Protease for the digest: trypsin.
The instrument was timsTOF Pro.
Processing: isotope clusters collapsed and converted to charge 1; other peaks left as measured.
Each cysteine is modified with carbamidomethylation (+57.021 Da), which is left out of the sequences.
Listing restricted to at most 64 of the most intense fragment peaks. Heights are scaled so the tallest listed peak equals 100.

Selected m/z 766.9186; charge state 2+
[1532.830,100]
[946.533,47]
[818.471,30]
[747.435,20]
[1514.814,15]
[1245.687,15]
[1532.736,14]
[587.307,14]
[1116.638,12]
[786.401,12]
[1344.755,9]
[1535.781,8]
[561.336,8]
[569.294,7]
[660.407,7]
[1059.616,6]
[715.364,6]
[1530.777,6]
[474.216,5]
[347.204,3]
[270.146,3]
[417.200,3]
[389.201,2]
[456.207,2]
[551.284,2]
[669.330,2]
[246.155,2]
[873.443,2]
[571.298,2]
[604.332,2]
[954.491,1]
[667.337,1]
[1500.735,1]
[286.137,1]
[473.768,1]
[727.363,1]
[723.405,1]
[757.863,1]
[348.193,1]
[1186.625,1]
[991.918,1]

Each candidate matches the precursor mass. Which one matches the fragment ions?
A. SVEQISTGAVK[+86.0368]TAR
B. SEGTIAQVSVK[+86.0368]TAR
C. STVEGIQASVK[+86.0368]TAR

C; STVEGIQASVK[+86.0368]TAR. Matched b and y ions stand at 7 for A, 9 for B and 20 for C.

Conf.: 90%
Labelled peaks: 1532.830: precursor, 946.533: y8, 818.471: y7, 747.435: y6, 1245.687: y11, 587.307: b6, 1116.638: y10, 786.401: b8, 1344.755: y12, 561.336: y4, 569.294: b6-H2O, 660.407: y5, 1059.616: y9, 715.364: b7, 474.216: b5, 347.204: y3, 270.146: b3-H2O, 417.200: b4, 389.201: a4, 456.207: b5-H2O, 246.155: y2, 873.443: b9, 954.491: b10-H2O, 473.768: y8²⁺, 723.405: y13²⁺, 1186.625: b11